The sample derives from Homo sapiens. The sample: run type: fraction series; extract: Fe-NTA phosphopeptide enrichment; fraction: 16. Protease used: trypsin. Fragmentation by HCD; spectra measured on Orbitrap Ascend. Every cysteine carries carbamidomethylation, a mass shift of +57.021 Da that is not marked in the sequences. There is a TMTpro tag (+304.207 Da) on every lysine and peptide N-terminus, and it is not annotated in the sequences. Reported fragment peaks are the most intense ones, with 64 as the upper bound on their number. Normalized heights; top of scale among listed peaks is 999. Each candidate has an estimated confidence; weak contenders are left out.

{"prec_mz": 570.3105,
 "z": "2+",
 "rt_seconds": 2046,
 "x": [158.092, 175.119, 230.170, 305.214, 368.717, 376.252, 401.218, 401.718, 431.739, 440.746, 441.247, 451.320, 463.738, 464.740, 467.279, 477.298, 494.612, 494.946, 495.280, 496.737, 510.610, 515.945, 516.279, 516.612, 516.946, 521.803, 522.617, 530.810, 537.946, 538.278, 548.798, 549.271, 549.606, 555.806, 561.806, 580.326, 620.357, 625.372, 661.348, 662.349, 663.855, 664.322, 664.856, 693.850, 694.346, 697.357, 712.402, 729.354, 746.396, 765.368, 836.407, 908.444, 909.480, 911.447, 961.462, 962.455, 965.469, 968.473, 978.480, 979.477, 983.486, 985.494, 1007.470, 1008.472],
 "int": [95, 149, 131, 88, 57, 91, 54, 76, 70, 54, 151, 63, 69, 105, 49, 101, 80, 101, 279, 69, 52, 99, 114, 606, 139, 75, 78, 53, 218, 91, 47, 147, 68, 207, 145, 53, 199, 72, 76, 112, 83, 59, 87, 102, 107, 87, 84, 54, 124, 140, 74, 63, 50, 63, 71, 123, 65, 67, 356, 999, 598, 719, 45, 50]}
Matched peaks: no assignments
Proposed sequence: unassigned
Observed mass: 1138.606 Da